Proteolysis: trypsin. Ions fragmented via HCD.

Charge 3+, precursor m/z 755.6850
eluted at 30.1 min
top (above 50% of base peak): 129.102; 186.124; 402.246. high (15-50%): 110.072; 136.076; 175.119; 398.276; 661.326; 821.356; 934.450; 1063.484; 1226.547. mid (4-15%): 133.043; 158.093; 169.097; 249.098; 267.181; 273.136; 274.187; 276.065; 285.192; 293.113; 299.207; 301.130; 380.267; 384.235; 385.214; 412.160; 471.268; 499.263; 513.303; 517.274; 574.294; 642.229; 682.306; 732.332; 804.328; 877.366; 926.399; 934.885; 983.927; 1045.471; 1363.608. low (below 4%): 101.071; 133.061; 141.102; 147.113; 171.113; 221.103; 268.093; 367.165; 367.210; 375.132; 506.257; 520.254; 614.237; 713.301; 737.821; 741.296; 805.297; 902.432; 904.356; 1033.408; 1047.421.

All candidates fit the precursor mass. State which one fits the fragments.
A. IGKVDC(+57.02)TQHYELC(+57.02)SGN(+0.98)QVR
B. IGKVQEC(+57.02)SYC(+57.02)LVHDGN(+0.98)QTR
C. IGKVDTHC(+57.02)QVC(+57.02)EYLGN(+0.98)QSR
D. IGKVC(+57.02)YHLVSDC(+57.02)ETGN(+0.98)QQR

Option A.

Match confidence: 95%
Assignments:
mz,ion
402.25,y3
186.12,int GK
110.07,immonium H
821.36,y7
1226.55,y10
1063.48,y9
661.33,y6
175.12,y1
398.28,b4
136.08,immonium Y
574.29,y5
517.27,y4
1363.61,y11
299.21,b3
384.24,y3-H2O
983.93,y16++
133.04,immonium C(cam)
274.19,y2
301.13,int HY
276.07,int DC(+57.02)
158.09,y1-NH3
682.31,y11++
293.11,int YE
380.27,b4-H2O
273.14,int HY-CO
499.26,y4-H2O
1045.47,y9-H2O
804.33,y7-NH3
513.30,b5
285.19,int GKV
101.07,immonium Q
171.11,b2
520.25,b9++
737.82,y12-NH3++
902.43,b8
375.13,int VDC(+57.02)
141.10,b3-H2O++